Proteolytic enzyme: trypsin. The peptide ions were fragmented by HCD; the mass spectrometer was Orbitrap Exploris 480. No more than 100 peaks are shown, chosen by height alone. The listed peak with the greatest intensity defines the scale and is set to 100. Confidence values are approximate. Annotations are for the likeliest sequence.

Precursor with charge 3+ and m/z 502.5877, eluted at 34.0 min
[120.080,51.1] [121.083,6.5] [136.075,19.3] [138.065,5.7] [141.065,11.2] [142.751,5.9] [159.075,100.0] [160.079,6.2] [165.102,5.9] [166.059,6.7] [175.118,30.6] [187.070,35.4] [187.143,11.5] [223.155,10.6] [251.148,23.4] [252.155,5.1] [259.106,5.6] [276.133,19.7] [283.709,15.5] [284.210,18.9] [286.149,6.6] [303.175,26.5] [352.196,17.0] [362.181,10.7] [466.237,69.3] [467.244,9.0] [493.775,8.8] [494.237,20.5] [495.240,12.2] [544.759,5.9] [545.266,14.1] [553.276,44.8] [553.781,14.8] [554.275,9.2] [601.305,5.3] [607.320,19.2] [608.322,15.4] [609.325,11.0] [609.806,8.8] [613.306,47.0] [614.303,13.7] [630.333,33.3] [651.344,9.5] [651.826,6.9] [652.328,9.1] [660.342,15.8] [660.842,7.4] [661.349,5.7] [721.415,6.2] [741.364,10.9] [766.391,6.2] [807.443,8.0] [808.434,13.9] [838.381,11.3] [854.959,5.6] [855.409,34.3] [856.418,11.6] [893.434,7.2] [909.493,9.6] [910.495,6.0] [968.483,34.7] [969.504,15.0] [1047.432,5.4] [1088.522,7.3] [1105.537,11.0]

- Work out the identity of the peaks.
  175.118	y1
303.175	y2
466.237	y3
613.306	y4
741.364	y5
855.409	y6
968.483	y7
1105.537	y8
553.276	y8^2
660.342	y10^2
187.070	b2
651.344	b6
893.434	b8
286.149	y2-NH3
838.381	y6-NH3
1088.522	y8-NH3
544.759	y8-NH3^2
601.305	y9-NH3^2
651.826	y10-NH3^2
159.075	a2
223.155	internal-LH-CO
251.148	internal-LH
276.133	internal-QF
352.196	internal-TLH
120.080	immonium F
136.075	immonium Y
121.083	immonium F+i
160.079	a2+i
252.155	internal-LH+i
467.244	y3+i
553.781	y8^2+i
652.328	y10-NH3^2+i
660.842	y10^2+i
661.349	y10^2+2i
856.418	y6+i

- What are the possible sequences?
    DATLHLNQFYQR, 0.99

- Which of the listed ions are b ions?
  b2, b6 and b8.

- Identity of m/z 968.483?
  The peak at m/z 968.483 belongs to y7, i.e. the last 7 residues (LNQFYQR), charge 1+.

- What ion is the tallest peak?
  The peak at m/z 159.075 belongs to a2, i.e. the first 2 residues (DA), charge 1+, minus CO.

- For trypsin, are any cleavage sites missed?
  The peptide contains none.